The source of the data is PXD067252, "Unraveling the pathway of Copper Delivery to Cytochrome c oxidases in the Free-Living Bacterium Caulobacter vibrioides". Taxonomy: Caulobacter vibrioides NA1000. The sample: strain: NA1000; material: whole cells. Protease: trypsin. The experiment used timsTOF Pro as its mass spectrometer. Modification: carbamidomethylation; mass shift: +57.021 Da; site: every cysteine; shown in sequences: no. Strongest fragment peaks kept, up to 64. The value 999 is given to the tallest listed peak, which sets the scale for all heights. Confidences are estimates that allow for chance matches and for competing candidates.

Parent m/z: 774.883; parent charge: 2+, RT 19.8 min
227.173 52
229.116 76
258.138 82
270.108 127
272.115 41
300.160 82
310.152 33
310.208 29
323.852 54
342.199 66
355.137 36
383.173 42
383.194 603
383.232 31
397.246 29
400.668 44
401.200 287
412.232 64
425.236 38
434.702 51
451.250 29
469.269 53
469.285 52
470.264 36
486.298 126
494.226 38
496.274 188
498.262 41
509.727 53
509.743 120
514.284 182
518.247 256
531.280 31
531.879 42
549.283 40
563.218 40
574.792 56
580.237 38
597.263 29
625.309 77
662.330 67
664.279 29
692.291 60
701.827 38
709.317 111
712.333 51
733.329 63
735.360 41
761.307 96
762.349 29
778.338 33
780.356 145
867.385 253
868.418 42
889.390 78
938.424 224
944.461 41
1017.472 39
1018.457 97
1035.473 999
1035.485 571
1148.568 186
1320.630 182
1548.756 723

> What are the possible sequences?
LDATLPASACHHQK (prob. 99%)

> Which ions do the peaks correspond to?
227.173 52 unknown
229.116 76 b(2)
258.138 82 unknown
270.108 127 unknown
272.115 41 unknown
300.160 82 b(3)
310.152 33 unknown
310.208 29 unknown
323.852 54 unknown
342.199 66 unknown
355.137 36 unknown
383.173 42 unknown
383.194 603 b(4)-H2O
383.232 31 unknown
397.246 29 unknown
400.668 44 unknown
401.200 287 b(4)
412.232 64 y(3)
425.236 38 unknown
434.702 51 unknown
451.250 29 unknown
469.269 53 unknown
469.285 52 unknown
470.264 36 unknown
486.298 126 unknown
494.226 38 unknown
496.274 188 b(5)-H2O
498.262 41 unknown
509.727 53 y(9)-NH3^2
509.743 120 unknown
514.284 182 b(5)
518.247 256 y(9)^2
531.280 31 y(4)-H2O
531.879 42 unknown
549.283 40 y(4)
563.218 40 unknown
574.792 56 y(10)^2
580.237 38 unknown
597.263 29 unknown
625.309 77 y(11)^2
662.330 67 unknown
664.279 29 unknown
692.291 60 y(5)-NH3
701.827 38 b(13)^2
709.317 111 y(5)
712.333 51 unknown
733.329 63 unknown
735.360 41 unknown
761.307 96 unknown
762.349 29 unknown
778.338 33 unknown
780.356 145 y(6)
867.385 253 y(7)
868.418 42 unknown
889.390 78 unknown
938.424 224 y(8)
944.461 41 unknown
1017.472 39 y(9)-H2O
1018.457 97 y(9)-NH3
1035.473 999 unknown
1035.485 571 y(9)
1148.568 186 y(10)
1320.630 182 y(12)
1548.756 723 prec

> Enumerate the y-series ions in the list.
y3, y4, y5, y6, y7, y8, y9, y10, y11 and y12.